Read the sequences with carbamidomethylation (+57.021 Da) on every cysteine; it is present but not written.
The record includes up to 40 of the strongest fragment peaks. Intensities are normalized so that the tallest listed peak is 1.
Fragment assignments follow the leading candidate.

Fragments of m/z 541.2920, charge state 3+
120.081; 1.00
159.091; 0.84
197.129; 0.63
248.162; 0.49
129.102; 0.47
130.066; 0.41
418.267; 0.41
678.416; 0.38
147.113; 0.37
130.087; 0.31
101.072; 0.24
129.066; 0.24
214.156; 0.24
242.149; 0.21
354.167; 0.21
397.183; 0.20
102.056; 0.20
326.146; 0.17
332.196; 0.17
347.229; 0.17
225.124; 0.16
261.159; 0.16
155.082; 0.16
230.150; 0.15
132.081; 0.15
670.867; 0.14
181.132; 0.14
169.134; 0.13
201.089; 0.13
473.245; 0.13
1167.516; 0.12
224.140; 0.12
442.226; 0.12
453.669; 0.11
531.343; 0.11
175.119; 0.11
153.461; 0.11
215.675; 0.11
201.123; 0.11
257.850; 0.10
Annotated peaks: y1 = 147.113 | y2 = 248.162 | y3 = 347.229 | y4 = 418.267 | y5 = 531.343 | y6 = 678.416 | b2 = 242.149 | b4 = 442.226 | y1-H2O = 129.102 | y1-NH3 = 130.087 | y2-H2O = 230.150 | y4-NH3++ = 201.123 | b2-H2O = 224.140 | b2-NH3 = 225.124 | b3-NH3 = 354.167 | a1 = 101.072 | a2 = 214.156 | internal-GA = 129.066 | internal-FL = 261.159 | internal-AFL = 332.196 | imm E = 102.056 | imm F = 120.081
Possible peptides:
1) QIEALNM(+15.99)GAFLAVTK (prob. 0.99)
PTMs: oxidation on M7
Molecular formula: C72H120N18O22S
Calculated mass: 1620.8545 Da
Mass error: -0.2 ppm
Matched intensity: 61%
Bonds covered: 8 of 14
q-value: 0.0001
Source protein: Probable cytosol aminopeptidase (pepA, Q0K7F5)
Species: Cupriavidus necator
Precursor neutral mass: 1620.854 Da
Order taken from the database: Q1-I2, E3-A4, L5-A9

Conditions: Derived from Cupriavidus necator H16. Recorded for this sample: strain: Re2058/pCB113 (derived from H16); material: promoter pull-down eluate from crude protein extract; medium: mineral salts medium with canola oil and urea; treatment: promoter DNA pull-down. The peptides come from proteins digested with trypsin. Note that the instrument was Q Exactive HF. Fragment m/z values are singly charged equivalents where a charge could be assigned, and as recorded otherwise.